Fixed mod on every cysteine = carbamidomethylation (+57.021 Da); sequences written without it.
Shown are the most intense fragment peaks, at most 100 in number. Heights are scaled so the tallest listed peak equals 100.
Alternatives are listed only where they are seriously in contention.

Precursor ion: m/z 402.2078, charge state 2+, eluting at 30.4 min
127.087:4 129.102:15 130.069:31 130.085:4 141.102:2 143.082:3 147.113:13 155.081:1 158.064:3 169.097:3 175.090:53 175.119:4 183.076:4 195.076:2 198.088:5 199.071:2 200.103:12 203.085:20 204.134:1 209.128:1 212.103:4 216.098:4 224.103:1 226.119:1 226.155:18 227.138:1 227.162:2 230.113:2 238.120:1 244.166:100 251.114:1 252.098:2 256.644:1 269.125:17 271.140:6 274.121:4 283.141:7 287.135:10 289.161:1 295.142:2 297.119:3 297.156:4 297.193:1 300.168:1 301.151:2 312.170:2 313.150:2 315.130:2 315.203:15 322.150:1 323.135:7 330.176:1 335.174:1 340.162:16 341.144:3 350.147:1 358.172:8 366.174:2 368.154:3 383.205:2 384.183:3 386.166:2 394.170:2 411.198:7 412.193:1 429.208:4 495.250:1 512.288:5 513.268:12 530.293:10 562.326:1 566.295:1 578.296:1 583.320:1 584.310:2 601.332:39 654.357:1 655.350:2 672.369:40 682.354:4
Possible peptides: {"MAAQSAPK": "secure, 99%"}
Theoretical neutral mass: 802.4007 Da
Source protein: Chromatin target of PRMT1 protein (CHTOP, Q9Y3Y2)
Position in protein: 1-8
Taxon: Homo sapiens
Peaks accounted for:
  147.113 y1 +K
  244.166 y2 +P
  315.203 y3 +A
  530.293 y5 +QS
  601.332 y6 +A
  672.369 y7 +A
  203.085 b2 +MA
  274.121 b3 +A
  129.102 y1-H2O
  130.085 y1-NH3
  226.155 y2-H2O
  227.138 y2-NH3
  297.193 y3-H2O
  512.288 y5-H2O
  513.268 y5-NH3
  256.644 y5-H2O++
  583.320 y6-H2O
  584.310 y6-NH3
  654.357 y7-H2O
  175.090 a2
  141.102 internal AP-CO
  143.082 internal AA
  169.097 internal AP
  198.088 internal QS-H2O
  200.103 internal AQ
  216.098 internal QS
  269.125 internal AQS-H2O
  271.140 internal AAQ
  287.135 internal AQS
  358.172 internal AAQS

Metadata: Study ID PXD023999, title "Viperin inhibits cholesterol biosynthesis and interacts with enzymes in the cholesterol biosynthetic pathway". The sample derives from Homo sapiens. Experimental condition: strain: HEK293T; material: cells; genotype: 3x-FLAG-viperin overexpression; treatment: anti-FLAG pull-down; extract: anti-FLAG immunoprecipitation. Cleaved with trypsin. Spectra from Orbitrap Fusion, fragmentation method HCD.